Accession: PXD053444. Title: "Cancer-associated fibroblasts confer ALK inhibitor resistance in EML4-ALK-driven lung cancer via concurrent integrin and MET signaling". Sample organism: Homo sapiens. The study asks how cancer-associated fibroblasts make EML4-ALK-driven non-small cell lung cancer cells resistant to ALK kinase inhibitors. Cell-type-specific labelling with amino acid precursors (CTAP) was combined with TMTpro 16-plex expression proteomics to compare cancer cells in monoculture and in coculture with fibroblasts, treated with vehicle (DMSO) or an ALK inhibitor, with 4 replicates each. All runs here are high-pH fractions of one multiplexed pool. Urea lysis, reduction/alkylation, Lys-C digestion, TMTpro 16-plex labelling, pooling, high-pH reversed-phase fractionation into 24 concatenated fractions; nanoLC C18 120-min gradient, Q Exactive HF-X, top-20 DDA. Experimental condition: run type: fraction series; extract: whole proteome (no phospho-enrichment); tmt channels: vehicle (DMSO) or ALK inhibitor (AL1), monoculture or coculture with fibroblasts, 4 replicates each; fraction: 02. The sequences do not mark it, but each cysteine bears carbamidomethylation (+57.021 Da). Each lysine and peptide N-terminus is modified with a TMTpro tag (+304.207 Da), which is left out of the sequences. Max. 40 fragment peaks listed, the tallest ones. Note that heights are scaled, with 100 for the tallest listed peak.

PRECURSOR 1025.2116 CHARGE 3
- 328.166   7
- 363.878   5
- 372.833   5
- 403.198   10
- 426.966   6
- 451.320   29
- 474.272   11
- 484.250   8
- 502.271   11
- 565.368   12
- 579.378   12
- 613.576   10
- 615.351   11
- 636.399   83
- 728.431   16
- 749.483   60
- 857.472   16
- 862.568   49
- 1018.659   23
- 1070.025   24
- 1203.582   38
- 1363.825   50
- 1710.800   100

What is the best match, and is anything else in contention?
FIYEGSSDFSCLPTFGVIIGQK
Estimated confidence: secure

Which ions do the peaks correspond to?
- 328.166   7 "unassigned"
- 363.878   5 "unassigned"
- 372.833   5 "unassigned"
- 403.198   10 "internal-PTFG"
- 426.966   6 "unassigned"
- 451.320   29 "y1"
- 474.272   11 "unassigned"
- 484.250   8 "unassigned"
- 502.271   11 "unassigned"
- 565.368   12 "b2"
- 579.378   12 "y2"
- 613.576   10 "unassigned"
- 615.351   11 "internal-PTFGVI"
- 636.399   83 "y3"
- 728.431   16 "b3"
- 749.483   60 "y4"
- 857.472   16 "b4"
- 862.568   49 "y5"
- 1018.659   23 "y7"
- 1070.025   24 "unassigned"
- 1203.582   38 "b8"
- 1363.825   50 "y10"
- 1710.800   100 "b12"